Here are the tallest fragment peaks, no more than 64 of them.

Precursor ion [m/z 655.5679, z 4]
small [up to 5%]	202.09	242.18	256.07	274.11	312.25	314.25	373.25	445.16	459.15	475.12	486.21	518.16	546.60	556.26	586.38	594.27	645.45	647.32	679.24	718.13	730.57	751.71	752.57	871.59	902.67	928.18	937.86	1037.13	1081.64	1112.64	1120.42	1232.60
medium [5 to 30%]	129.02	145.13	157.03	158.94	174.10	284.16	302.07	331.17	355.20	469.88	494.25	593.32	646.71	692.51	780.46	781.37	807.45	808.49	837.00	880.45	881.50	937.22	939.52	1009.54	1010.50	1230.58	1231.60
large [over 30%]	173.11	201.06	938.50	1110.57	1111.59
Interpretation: ASDADSTVLSIGGSKPEDMLWFHR (prob. 99%)
Elemental formula: C114H175N31O38S; Calculated monoisotopic mass: 2618.2435 Da; Mass error: -0.4 ppm; Explained intensity: 32%; Bonds covered: 11 of 23; Protein: HECT domain E3 ubiquitin protein ligase 4 (Hectd4, E9Q2E4); Precursor neutral mass: 2618.242 Da; Residues whose order the peaks leave open: A1-D3, D5-S6, T7-V8, G12-K15, P16-L20, H23-R24
What each peak is: y2 (312.25); y3 (459.15); y4 (645.45); y9 (1230.58); y13++ (780.46); y14++ (837.00); y15++ (880.45); y16++ (937.22); y18++ (1037.13); b3 (274.11); b4++ (173.11); b3-H2O (256.07); y1-H2O or y2++ (157.03); y9 isotope (1231.60)

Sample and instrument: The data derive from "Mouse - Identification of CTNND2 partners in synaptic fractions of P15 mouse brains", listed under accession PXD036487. Sample: Mus musculus. Brain subcellular fractionation gave CHAPS-solubilised synaptic membranes; co-IP used anti-CTNND2 or IgG cross-linked to protein G magnetic beads; on-bead trypsin/LysC digestion; C18 StageTip desalting; LC-MS/MS on an Orbitrap Fusion. Digestion of the proteins employed trypsin. MS/MS on Orbitrap Fusion, fragmentation by HCD. Fragment m/z values are accurate only to about 0.5.